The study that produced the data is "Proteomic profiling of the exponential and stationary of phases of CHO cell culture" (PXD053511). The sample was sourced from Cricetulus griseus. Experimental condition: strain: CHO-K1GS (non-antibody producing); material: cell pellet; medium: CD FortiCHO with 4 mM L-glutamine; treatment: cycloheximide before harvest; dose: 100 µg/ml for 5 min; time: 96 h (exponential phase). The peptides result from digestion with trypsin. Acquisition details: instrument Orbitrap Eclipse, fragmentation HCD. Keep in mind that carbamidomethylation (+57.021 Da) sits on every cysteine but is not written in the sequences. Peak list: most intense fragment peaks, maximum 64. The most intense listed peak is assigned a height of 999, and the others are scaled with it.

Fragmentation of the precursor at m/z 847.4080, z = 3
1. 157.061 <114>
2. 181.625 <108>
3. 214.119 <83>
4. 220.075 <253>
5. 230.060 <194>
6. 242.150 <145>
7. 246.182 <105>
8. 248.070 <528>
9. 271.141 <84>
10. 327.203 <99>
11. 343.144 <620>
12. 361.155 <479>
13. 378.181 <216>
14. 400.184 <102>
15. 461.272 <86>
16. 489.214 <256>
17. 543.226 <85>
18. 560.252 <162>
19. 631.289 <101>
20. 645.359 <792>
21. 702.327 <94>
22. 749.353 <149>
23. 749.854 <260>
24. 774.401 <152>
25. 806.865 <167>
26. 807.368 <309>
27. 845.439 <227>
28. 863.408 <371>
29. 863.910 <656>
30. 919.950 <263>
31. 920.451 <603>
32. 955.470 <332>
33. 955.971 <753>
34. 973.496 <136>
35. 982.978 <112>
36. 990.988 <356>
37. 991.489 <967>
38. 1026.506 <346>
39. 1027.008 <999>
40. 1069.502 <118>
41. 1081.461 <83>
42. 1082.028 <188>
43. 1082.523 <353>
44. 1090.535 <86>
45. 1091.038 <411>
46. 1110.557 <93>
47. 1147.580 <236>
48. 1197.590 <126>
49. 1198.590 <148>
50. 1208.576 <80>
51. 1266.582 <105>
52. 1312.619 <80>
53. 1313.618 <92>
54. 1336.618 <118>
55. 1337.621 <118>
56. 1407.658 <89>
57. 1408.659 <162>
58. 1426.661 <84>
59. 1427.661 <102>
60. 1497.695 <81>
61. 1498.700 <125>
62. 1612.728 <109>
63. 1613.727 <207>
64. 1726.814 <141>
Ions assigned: y2 (246.182), y4 (461.272), y6 (645.359), y7 (774.401), y8 (845.439), y9 (973.496), y10 (1110.557), y11 (1197.590), y12 (1312.619), y13 (1426.661), y14 (1497.695), y14++ (749.353), y15 (1612.728), y15++ (806.865), y16++ (863.408), y17++ (919.950), y18++ (955.470), y19++ (990.988), y20++ (1026.506), y21++ (1090.535), b2 (248.070), b3 (361.155), b4 (489.214), b5 (560.252), b6 (631.289), b7 (702.327), y13-H2O (1408.659), y21-NH3++ (1082.028), b2-H2O (230.060), b3-H2O (343.144), b5-NH3 (543.226), a2 (220.075), int. AAA (214.119), int. LQ (242.150), int. QAA (271.141), int. AAAI (327.203), int. PSSQ (400.184), y14++ iso1 (749.854), y15++ iso1 (807.368), y16++ iso1 (863.910), y18++ iso1 (955.971), y21-NH3++ iso1 (1082.523), y11 iso1 (1198.590), y12 iso1 (1313.618), y13 iso1 (1427.661), y14 iso1 (1498.700), y15 iso1 (1613.727)
Proposed sequence: CSLQAAAILDANDSHQAEPSSQVK 99%
Modified residues: only the fixed ones
Bond coverage: 19 of 23
Order not shown by the fragments: C1-S2, P19-S20, S21-Q22, V23-K24